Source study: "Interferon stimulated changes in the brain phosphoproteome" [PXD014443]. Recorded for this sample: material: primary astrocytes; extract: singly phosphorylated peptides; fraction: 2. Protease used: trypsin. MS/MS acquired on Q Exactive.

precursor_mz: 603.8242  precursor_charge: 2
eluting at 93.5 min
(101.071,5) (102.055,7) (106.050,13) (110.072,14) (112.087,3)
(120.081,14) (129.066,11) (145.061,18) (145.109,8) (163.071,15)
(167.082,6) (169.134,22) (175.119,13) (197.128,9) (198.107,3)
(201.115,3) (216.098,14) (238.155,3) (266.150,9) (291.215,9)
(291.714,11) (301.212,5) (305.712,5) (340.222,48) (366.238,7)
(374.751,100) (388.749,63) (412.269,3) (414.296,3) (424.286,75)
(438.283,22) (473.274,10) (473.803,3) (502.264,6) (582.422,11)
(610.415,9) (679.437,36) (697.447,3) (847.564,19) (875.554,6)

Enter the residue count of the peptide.
Number of residues: 10.

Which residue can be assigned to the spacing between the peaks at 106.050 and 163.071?
Spacing 57.021 -> glycine (G), residue mass 57.021.

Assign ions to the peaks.
y1 = 106.050 | imm(R-NH3) = 112.087 | y2-H2O = 145.061 | tag ion = 145.109 | y2 = 163.071 | y3-H2O = 216.098 | b1 = 301.212 | b5-H3PO4++ = 340.222 | b6-H3PO4++ = 388.749 | b2 = 414.296 | b7-H3PO4++ = 438.283 | b8-H3PO4++ = 473.803 | a4 = 582.422 | b4 = 610.415 | b5-H3PO4 = 679.437 | b7-H3PO4 = 875.554

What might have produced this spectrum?
[iTRAQ4plex]-RLPVS[Phospho]PVAGS (confidence 99%)

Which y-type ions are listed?
y1 and y2.

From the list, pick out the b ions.
b1, b2 and b4.